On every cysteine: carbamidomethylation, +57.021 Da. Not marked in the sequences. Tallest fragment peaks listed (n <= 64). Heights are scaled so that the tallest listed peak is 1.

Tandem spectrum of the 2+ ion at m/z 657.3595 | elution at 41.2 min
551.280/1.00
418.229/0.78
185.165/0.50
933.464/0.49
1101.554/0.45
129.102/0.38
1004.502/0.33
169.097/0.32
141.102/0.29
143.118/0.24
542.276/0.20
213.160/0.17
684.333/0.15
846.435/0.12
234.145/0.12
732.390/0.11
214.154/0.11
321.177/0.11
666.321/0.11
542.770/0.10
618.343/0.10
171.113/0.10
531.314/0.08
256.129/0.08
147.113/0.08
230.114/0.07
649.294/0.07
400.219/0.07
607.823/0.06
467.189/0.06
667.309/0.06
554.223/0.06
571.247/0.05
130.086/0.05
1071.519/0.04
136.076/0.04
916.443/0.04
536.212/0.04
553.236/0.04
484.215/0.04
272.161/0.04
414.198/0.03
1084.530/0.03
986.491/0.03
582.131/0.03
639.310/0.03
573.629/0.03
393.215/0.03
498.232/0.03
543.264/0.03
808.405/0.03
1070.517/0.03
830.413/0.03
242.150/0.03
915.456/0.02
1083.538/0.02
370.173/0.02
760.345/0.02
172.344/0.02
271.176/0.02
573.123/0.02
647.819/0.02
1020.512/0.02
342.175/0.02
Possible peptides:
1. VLPASNNSLPSSK	0.99
Modifications: none
Chemical formula: C56H96N16O20
Calculated mass: 1312.6987 Da
Mass error: +4.4 ppm
Intensity explained: 79%
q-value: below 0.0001
Protein match: Uncharacterized protein LOC113494676 isoform X1 (LOC113494676, A0A7E5VKP1)
Taxon: Trichoplusia ni
Measured neutral mass: 1312.704 Da
Residues whose order the peaks leave open: none
Assignments: 551.280 (y11++), 418.229 (y4+), 185.165 (a2+), 933.464 (y9+), 1101.554 (y11+), 129.102 (y1-H2O+), 1004.502 (y10+), 169.097 (int. PA), 141.102 (int. PA-CO), 542.276 (y11-H2O++), 213.160 (b2+), 846.435 (y8+), 234.145 (y2+), 732.390 (y7+), 321.177 (y3+), 542.770 (y11-NH3++), 618.343 (y6+), 531.314 (y5+), 256.129 (int. PAS), 147.113 (y1+), 400.219 (y4-H2O+), 607.823 (y12++), 571.247 (int. PASNNS), 130.086 (y1-NH3+), 916.443 (y9-NH3+), 484.215 (int. PASNN), 1084.530 (y11-NH3+), 986.491 (y10-H2O+), 915.456 (y9-H2O+), 1083.538 (y11-H2O+), 370.173 (int. PASN)

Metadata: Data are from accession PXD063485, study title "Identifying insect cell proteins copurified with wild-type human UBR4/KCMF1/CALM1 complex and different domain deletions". Sample from Trichoplusia ni. Recorded for this sample: strain: High Five cells; material: purified recombinant human UBR4/KCMF1/CALM1 complex with copurified insect proteins; extract: HisTrap affinity and size-exclusion purification. The digest was prepared with trypsin. Fragmentation was carried out by HCD, with Orbitrap Exploris 480 as the instrument.